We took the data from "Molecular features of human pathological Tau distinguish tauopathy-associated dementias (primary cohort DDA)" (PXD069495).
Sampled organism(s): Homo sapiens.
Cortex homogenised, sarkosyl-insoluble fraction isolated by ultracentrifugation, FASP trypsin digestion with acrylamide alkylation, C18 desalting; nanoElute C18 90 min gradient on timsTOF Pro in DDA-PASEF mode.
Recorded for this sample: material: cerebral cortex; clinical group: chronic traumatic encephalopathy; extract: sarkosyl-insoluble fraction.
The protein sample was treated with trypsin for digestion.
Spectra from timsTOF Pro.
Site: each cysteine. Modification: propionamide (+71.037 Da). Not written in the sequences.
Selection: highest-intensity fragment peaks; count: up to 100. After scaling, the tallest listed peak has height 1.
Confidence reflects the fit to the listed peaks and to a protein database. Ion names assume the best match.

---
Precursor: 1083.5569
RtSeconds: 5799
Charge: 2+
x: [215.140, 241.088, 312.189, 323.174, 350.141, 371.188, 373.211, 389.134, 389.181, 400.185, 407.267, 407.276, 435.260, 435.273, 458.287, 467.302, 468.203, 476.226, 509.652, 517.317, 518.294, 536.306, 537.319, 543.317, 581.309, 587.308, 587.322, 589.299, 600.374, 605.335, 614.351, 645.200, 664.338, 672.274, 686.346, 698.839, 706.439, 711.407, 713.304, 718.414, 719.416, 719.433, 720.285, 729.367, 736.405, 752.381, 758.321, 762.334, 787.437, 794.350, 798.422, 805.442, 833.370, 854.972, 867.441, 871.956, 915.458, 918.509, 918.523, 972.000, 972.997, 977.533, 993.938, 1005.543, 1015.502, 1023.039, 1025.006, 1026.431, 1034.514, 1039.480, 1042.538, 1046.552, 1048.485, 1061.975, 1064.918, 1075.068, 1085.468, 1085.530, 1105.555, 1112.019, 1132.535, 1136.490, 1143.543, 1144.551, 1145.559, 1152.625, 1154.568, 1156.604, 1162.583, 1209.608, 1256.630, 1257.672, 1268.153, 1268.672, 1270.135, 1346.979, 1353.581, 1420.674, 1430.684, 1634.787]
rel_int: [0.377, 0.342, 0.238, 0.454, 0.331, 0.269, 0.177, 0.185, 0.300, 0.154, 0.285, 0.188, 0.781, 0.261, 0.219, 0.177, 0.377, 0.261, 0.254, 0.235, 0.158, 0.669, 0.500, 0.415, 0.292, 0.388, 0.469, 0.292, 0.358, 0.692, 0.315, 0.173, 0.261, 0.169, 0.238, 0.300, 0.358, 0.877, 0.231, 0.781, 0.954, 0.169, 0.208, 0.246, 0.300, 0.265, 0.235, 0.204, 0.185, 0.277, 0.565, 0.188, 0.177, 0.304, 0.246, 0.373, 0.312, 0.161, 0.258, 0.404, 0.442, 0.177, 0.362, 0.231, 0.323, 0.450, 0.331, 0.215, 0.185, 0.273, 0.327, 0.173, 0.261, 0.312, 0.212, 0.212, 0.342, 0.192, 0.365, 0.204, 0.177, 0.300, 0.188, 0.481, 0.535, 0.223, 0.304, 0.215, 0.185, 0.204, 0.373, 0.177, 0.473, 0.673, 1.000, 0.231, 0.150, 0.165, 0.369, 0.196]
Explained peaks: 312.19 int PLT | 373.21 y3 | 407.27 a4 | 435.26 b4 | 518.29 b5-H2O | 536.31 b5 | 543.32 y5 | 605.34 b6-H2O | 614.35 y6 | 711.41 y7 | 718.41 b7-H2O | 798.42 y8 | 1005.54 b9-H2O | 1143.54 y11 | 1256.63 y12 | 1430.68 y13
Likeliest peptide: (pyro)-QLPLTSICLETDSPALGPEK, 0.99
Elemental formula: C95H156N22O33S | Bond coverage: 10 of 19 | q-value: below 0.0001 | Protein: Deoxyribonuclease TATDN3 (TATDN3, Q17R31) | Order not shown by the fragments: Q1-L4, S6-I7, E10-D12, L16-G17, P18-K20